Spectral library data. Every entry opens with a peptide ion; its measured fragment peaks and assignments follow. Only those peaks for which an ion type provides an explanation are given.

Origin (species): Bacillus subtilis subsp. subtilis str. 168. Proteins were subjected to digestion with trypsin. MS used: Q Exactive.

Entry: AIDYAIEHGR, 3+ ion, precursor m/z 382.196
110.072: 9% = immonium H
112.087: 2% = immonium R-NH3
136.076: 33% = immonium Y
157.134: 100% = a2
175.119: 11% = y1
185.129: 14% = b2
207.112: 4% = int. YA-CO
232.140: 9% = y2
235.107: 4% = int. YA
251.103: 87% = int. DY-CO
267.110: 2% = int. EH
279.098: 28% = int. DY
341.685: 3% = y6++
350.135: 11% = int. DYA
352.173: 3% = y3-NH3
369.199: 28% = y3
480.233: 5% = y4-H2O
498.242: 37% = y4
611.325: 26% = y5
682.361: 21% = y6
Certainty: secure

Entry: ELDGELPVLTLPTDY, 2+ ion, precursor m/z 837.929
136.078: 8% = immonium Y
169.134: 13% = int. PV-CO
171.113: 14% = int. PT-CO
182.082: 15% = y1
187.071: 10% = int. GE
197.129: 16% = int. PV
199.110: 28% = int. PT
215.140: 14% = a2
217.082: 5% = int. TD
225.125: 8% = b2-H2O
243.136: 6% = b2
296.125: 14% = int. PTD-H2O
297.108: 14% = y2
302.097: 11% = int. DGE
310.213: 19% = int. LPV
314.135: 30% = int. PTD
397.174: 9% = b4-H2O
415.186: 14% = b4
495.211: 100% = y4
526.223: 7% = b5-H2O
544.227: 12% = b5
608.292: 9% = y5
Certainty: secure

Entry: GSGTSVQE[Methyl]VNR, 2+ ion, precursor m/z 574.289
131.082: 10% = int. GT-CO
145.060: 20% = b2
159.077: 11% = int. GT
175.119: 35% = y1
184.072: 15% = b3-H2O
289.161: 20% = y2
388.229: 12% = y3
531.287: 34% = y4
659.348: 100% = y5
758.414: 17% = y6
845.449: 64% = y7
Certainty: probable

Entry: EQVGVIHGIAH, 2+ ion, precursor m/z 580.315
102.055: 29% = a1
110.072: 91% = immonium H
156.077: 100% = y1
227.113: 22% = y2
240.098: 93% = b2-H2O
258.109: 53% = b2
308.172: 18% = int. IHG
396.187: 34% = b4-H2O
397.219: 27% = y4
534.277: 33% = y5
647.369: 21% = y6
803.457: 23% = y8
902.517: 34% = y9
Certainty: secure